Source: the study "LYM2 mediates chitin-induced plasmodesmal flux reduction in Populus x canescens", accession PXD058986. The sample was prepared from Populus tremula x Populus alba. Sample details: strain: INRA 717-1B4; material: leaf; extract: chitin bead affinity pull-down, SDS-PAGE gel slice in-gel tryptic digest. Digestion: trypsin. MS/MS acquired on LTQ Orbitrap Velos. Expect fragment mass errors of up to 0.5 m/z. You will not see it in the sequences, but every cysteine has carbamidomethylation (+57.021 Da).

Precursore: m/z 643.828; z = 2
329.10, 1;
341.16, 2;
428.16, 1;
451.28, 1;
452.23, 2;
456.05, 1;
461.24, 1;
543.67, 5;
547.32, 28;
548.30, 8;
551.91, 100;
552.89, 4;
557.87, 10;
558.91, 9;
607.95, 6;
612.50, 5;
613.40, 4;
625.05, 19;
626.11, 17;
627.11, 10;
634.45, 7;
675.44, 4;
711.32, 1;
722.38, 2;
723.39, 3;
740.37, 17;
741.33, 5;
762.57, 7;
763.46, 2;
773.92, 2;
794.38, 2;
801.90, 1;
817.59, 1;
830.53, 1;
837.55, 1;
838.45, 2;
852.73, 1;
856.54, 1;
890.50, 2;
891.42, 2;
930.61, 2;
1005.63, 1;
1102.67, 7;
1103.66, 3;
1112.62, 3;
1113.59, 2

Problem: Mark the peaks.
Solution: 547.32 is y_4, 675.44 is y_5, 762.57 is y_6, 1102.67 is y_9, 551.91 is y_9++, 612.50 is b_6, 740.37 is b_7, 1112.62 is b_10, 723.39 is b_7-NH3, 548.30 is y_4 13C, 741.33 is b_7 13C, 763.46 is y_6 13C, 1103.66 is y_9 13C, 1113.59 is b_10 13C

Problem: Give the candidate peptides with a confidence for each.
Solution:
1. ALPDQSQPFQR (99%)